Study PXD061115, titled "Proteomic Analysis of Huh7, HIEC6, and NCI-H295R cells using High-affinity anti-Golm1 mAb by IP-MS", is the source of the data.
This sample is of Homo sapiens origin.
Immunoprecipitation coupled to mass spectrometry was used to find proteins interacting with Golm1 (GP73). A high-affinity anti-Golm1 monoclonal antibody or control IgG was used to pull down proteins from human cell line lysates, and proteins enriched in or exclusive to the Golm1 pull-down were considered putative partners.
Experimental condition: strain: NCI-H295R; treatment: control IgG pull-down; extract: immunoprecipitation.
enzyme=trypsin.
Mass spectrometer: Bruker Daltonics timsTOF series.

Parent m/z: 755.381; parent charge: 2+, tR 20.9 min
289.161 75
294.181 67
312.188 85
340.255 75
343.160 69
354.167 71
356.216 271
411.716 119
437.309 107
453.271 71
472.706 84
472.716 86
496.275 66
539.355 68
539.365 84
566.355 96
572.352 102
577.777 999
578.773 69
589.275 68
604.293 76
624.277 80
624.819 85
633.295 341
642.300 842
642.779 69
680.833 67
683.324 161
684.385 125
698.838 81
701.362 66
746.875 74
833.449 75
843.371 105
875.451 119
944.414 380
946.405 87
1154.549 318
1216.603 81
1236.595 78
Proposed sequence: LLEPITC[Carbamidomethyl]HAWNR
Estimated confidence: 99%
Modifications: carbamidomethylation on C7
Elemental formula: C67H104N20O18S
Calculated mass: 1508.7558 Da
Share of listed intensity explained: 65%
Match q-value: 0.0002
From protein: Actin-related protein 2/3 complex subunit 1A (ARPC1A, Q92747)
Protein positions: 7-18
Species: Homo sapiens
Observed mass: 1508.747 Da
Termini: one end was not made by the enzyme
Stretches of unproven order: H8-W10, N11-R12
Fragment annotation: 289.161 y2, 683.324 y5, 843.371 y6, 944.414 y7, 472.716 y7++, 1154.549 y9, 577.777 y9++, 642.300 y10++, 698.838 y11++, 356.216 b3, 453.271 b4, 566.355 b5, 633.295 y10-H2O++, 746.875 parent-NH3++